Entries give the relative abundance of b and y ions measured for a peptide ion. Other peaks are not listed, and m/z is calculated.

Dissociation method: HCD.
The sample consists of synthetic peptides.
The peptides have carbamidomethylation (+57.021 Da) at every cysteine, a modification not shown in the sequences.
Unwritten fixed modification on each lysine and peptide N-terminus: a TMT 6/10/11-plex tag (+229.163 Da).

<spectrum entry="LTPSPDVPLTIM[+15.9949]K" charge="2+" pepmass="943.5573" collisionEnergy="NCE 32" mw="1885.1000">
<mz_array>343.2543 376.2757 444.3019 474.2935 523.3112 628.3867 629.8676 636.3952 721.9100 737.4429 772.4338 840.4664 939.5349 947.5797 1046.6481 1149.6716 1250.7194 1258.7278 1363.8035 1442.8126 1543.8604</mz_array>
<intensity_array>48 15 100 2 11 18 1 5 2 6 4 39 21 20 9 2 2 5 2 7 1</intensity_array>
<ion>"b1+" "y1+" "b2+" "y6++" "y2+" "b4+" "y9++" "y3+" "y11++" "y4+" "y12++" "b6+" "b7+" "y6+" "y7+" "b9+" "b10+" "y9+" "b11+" "y11+" "y12+"</ion>
</spectrum>

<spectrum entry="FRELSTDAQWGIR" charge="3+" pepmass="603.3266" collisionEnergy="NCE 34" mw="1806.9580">
<mz_array>175.1190 267.1735 288.2030 331.6948 345.2245 377.2386 388.2368 431.7528 482.2767 531.3038 539.7902 575.3087 639.3380 659.3624 730.3995 732.3777 760.8884 817.4304 845.4265 946.4741 1033.5061 1078.5730 1146.5902 1149.6101 1275.6328 1277.6687</mz_array>
<intensity_array>36 9 2 14 13 2 4 5 4 20 100 11 34 11 39 7 24 7 9 5 5 2 2 1 1 2</intensity_array>
<ion>"y1+" "b2++" "y2+" "b3++" "y3+" "b1+" "b4++" "b5++" "b6++" "y4+" "b7++" "b8++" "b9++" "y5+" "y6+" "b10++" "b11++" "b12++" "y7+" "y8+" "y9+" "b7+" "y10+" "b8+" "y11+" "b9+"</ion>
</spectrum>

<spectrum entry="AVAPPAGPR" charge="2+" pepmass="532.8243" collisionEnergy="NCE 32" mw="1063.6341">
<mz_array>175.1190 272.1717 301.2073 329.1932 400.2303 400.2757 471.3128 497.2831 568.3656 594.3358 665.3729 736.4555 764.4413 793.4769</mz_array>
<intensity_array>31 33 41 3 4 46 100 8 11 69 53 38 57 42</intensity_array>
<ion>"y1+" "y2+" "b1+" "y3+" "y4+" "b2+" "b3+" "y5+" "b4+" "y6+" "y7+" "b6+" "y8+" "b7+"</ion>
</spectrum>

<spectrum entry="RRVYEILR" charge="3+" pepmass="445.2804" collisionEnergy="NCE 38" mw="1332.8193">
<mz_array>175.1190 193.6393 271.6898 288.2030 386.2713 401.2871 402.7557 467.2770 474.7849 523.8190 530.3297 693.3930 792.4614</mz_array>
<intensity_array>100 3 15 13 8 35 6 90 14 28 31 28 20</intensity_array>
<ion>"y1+" "b1++" "b2++" "y2+" "b1+" "y3+" "b4++" "b5++" "y7++" "b6++" "y4+" "y5+" "y6+"</ion>
</spectrum>

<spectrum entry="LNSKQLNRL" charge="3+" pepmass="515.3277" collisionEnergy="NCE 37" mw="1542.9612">
<mz_array>132.1019 288.2030 343.2543 402.2459 451.2972 457.2972 500.8269 515.3265 544.3292 571.8685 601.3644 628.8900 643.3886</mz_array>
<intensity_array>1 1 1 1 4 1 1 100 1 2 3 3 1</intensity_array>
<ion>"y1+" "y2+" "b1+" "y3+" "b4++" "b2+" "y6++" "b5++" "b3+" "b6++" "y8++" "b7++" "y5+"</ion>
</spectrum>

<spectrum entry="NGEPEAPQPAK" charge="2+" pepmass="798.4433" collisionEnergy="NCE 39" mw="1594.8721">
<mz_array>344.2131 376.2757 401.2346 447.3128 530.2772 544.3656 627.3300 672.4242 756.3726 769.4769 827.4097 840.5141 924.4624 1052.5210 1066.6094</mz_array>
<intensity_array>41 51 37 12 78 100 10 4 45 24 20 7 2 4 5</intensity_array>
<ion>"b1+" "y1+" "b2+" "y2+" "b3+" "y3+" "b4+" "y4+" "b5+" "y5+" "b6+" "y6+" "b7+" "b8+" "y8+"</ion>
</spectrum>

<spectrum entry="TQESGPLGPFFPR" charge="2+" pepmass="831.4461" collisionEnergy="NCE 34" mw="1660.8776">
<mz_array>175.1190 272.1717 331.2179 419.2401 459.2765 588.3190 663.3613 675.3511 720.3828 732.3726 829.4253 833.4669 930.5196 942.5094 987.5411 999.5308 1074.5731 1203.6157 1243.6520 1331.6743 1390.7205</mz_array>
<intensity_array>27 67 88 28 51 100 35 55 57 75 10 7 34 68 52 85 74 27 24 27 14</intensity_array>
<ion>"y1+" "y2+" "b1+" "y3+" "b2+" "b3+" "y5+" "b4+" "y6+" "b5+" "b6+" "y7+" "y8+" "b7+" "y9+" "b8+" "y10+" "y11+" "b10+" "y12+" "b11+"</ion>
</spectrum>

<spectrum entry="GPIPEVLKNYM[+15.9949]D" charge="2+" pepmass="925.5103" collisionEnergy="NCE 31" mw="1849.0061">
<mz_array>287.1917 497.3285 646.9208 703.9422 723.4238 785.4739 822.4922 858.9916 935.5764 1353.6921</mz_array>
<intensity_array>30 100 40 40 20 40 10 30 10 20</intensity_array>
<ion>"b1+" "b3+" "b8++" "b9++" "b5+" "b10++" "b6+" "b11++" "b7+" "y9+"</ion>
</spectrum>

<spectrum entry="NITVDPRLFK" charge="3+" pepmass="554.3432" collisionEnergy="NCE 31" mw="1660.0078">
<mz_array>344.2131 445.2947 457.2972 558.3448 636.4282 772.4402</mz_array>
<intensity_array>1 100 2 1 2 41</intensity_array>
<ion>"b1+" "y5++" "b2+" "b3+" "y3+" "b5+"</ion>
</spectrum>

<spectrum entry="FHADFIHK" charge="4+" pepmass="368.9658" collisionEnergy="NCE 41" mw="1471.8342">
<mz_array>257.1710 257.6524 293.1710 313.7130 350.6844 376.2757 377.2386 424.2186 513.3347 514.2975 585.3347 626.4187 700.3616 847.4300</mz_array>
<intensity_array>48 73 15 2 100 95 66 1 28 28 4 2 23 1</intensity_array>
<ion>"y2++" "b2++" "b3++" "y3++" "b4++" "y1+" "b1+" "b5++" "y2+" "b2+" "b3+" "y3+" "b4+" "b5+"</ion>
</spectrum>

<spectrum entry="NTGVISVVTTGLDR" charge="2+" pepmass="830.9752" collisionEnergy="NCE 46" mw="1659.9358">
<mz_array>175.1190 290.1459 344.2131 403.2299 445.2608 460.2514 502.2823 561.2991 601.3507 662.3468 714.4348 761.4152 801.4668 860.4836 900.5352 947.5156 999.6036 1060.5997 1159.6681 1216.6896 1317.7373</mz_array>
<intensity_array>100 9 46 3 22 13 73 8 78 6 29 5 34 3 7 6 2 3 1 3 2</intensity_array>
<ion>"y1+" "y2+" "b1+" "y3+" "b2+" "y4+" "b3+" "y5+" "b4+" "y6+" "b5+" "y7+" "b6+" "y8+" "b7+" "y9+" "b8+" "y10+" "y11+" "y12+" "y13+"</ion>
</spectrum>

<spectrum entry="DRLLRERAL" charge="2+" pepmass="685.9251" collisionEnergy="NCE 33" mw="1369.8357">
<mz_array>345.1971 359.2401 488.2827 501.2982 513.8302 584.8593 620.3778 644.3839 870.5519 883.5675 1012.6101 1026.6531</mz_array>
<intensity_array>16 20 9 5 100 23 55 5 5 10 5 8</intensity_array>
<ion>"b1+" "y3+" "y4+" "b2+" "y8++" "b7++" "b8++" "y5+" "y7+" "b5+" "b6+" "y8+"</ion>
</spectrum>

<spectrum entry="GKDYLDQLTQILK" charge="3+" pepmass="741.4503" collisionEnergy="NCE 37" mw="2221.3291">
<mz_array>376.2757 380.2419 461.7736 489.3598 518.3156 575.8290 602.4438 639.8583 696.4004 730.5024 746.9242 759.4765 810.9535 831.5501 867.4955 922.5399 924.0376 944.6342 1035.6239 1072.6927 1150.6509 1187.7197 1278.7095 1391.7935 1463.8671 1620.8998</mz_array>
<intensity_array>33 42 9 45 9 100 27 60 30 17 17 6 22 30 7 2 1 7 4 9 9 3 4 2 3 1</intensity_array>
<ion>"y1+" "b3++" "b4++" "y2+" "b5++" "b6++" "y3+" "b7++" "b8++" "y4+" "b9++" "b3+" "b10++" "y5+" "b11++" "b4+" "b12++" "y6+" "b5+" "y7+" "b6+" "y8+" "b7+" "b8+" "y10+" "b10+"</ion>
</spectrum>